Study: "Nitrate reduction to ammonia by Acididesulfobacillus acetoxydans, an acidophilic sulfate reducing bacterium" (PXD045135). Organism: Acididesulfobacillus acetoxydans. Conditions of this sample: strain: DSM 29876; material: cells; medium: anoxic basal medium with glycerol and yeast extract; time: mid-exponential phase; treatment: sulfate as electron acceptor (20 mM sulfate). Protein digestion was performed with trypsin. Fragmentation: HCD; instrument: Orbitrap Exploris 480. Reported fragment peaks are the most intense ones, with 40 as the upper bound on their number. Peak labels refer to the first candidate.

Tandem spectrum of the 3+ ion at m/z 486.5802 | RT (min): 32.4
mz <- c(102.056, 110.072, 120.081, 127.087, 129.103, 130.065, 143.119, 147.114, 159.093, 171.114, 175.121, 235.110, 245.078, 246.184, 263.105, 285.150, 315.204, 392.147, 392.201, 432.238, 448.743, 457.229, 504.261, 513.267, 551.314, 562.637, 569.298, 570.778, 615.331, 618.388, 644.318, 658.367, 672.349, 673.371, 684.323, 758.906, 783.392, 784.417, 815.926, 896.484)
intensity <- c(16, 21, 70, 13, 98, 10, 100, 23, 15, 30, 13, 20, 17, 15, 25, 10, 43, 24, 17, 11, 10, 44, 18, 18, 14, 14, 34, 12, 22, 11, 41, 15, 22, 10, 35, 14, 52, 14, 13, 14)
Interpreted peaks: y_1 +R at 175.121, y_3 +AW at 432.238, y_4 +H at 569.298, y_4²⁺ at 285.150, y_5 +D at 684.323, y_6 +V at 783.392, y_6²⁺ at 392.201, y_7 +I at 896.484, y_7²⁺ at 448.743, y_8²⁺ +E at 513.267, y_9²⁺ +D at 570.778, y_10²⁺ +F at 644.318, b_2 +AV at 171.114, y_8-H2O²⁺ at 504.261, a_2 at 143.119, int(FD-CO) at 235.110, int(DE) at 245.078, int(FD) at 263.105, int(FDE) at 392.147, int(DEIV) at 457.229, E immonium at 102.056, H immonium at 110.072, F immonium at 120.081, W immonium at 159.093
Candidates, best first:
#1 AVFDEIVDHAWR	0.99
Chemical formula: C67H96N18O19
Mass error: +6.1 ppm
Backbone bonds with an ion: 9 of 11
Protein: Ribonucleoside-diphosphate reductase (DEACI_0682, A0A8S0VVS0)
Protein positions: 243-254
Protein's organism: Acididesulfobacillus acetoxydans
Neutral mass: 1456.719 Da
Stretches of unproven order: A1-V2, A10-W11